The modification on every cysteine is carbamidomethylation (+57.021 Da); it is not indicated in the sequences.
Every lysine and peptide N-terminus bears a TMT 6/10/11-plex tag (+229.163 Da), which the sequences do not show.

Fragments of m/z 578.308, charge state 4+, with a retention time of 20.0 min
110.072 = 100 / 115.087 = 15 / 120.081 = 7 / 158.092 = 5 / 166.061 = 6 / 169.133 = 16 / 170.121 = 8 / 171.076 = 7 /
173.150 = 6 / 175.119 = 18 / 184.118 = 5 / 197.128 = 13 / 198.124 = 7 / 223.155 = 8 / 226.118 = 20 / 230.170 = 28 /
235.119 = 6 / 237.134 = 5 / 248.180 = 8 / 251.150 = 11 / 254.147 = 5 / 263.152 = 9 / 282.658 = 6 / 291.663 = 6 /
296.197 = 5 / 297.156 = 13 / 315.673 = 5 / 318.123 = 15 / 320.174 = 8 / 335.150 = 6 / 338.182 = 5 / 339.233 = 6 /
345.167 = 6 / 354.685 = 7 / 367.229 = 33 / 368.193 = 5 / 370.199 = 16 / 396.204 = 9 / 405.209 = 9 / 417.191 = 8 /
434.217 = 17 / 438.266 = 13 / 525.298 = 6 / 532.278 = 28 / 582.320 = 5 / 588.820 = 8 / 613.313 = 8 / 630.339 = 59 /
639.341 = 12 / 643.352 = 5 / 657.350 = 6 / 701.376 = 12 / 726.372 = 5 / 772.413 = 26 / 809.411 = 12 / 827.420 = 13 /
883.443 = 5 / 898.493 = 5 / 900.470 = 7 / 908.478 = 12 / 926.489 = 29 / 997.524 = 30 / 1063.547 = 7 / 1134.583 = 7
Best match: HASGGSTVHIHPQAAPVVCR 0.99
Mods: only the fixed ones | Molecular formula: C96[13C]4H161N32[15N]O28S | Monoisotopic mass: 2309.2014 Da | Intensity explained: 89% | Bond coverage: 18 of 19 | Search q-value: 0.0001 | Source protein: E3 ubiquitin-protein ligase HUWE1 (HUWE1, Q7Z6Z7) | Species: Homo sapiens | Observed mass: 2309.203 Da
Ion assignments:
mz,ion
110.072,immonium H
158.092,y1-NH3
169.133,internal-PV-CO
175.119,y1
184.118,b1²⁺
197.128,internal-PV
198.124,internal-PQ-CO
223.155,internal-HI-CO
226.118,internal-PQ
230.170,tag ion
235.119,internal-HP
237.134,internal-VH
251.150,internal-HI
254.147,b3-H2O²⁺
263.152,b3²⁺
282.658,b4-H2O²⁺
291.663,b4²⁺
296.197,internal-PVV
297.156,internal-PQA
315.673,y5²⁺
318.123,y2-NH3
320.174,b5²⁺
335.150,y2
338.182,internal-TVH
339.233,a1
354.685,b6-H2O²⁺
367.229,b1
368.193,internal-PQAA
405.209,b7-H2O²⁺
417.191,y3-NH3
434.217,y3
438.266,b2
525.298,b3
532.278,b9²⁺
582.320,b4
588.820,b10²⁺
613.313,y5-NH3
630.339,y5
639.341,b5
657.350,b11²⁺
701.376,y6
726.372,b6
772.413,y7
809.411,b7-H2O
827.420,b7
883.443,y8-NH3
898.493,a8
900.470,y8
908.478,b8-H2O
926.489,b8
997.524,y9
1063.547,b9
1134.583,y10

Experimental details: The sample was prepared from Homo sapiens. Sample conditions: run type: fraction series; material: cells; fraction: 8. Proteins were proteolysed with trypsin. Tandem mass spectra were obtained on Q Exactive HF by means of HCD fragmentation.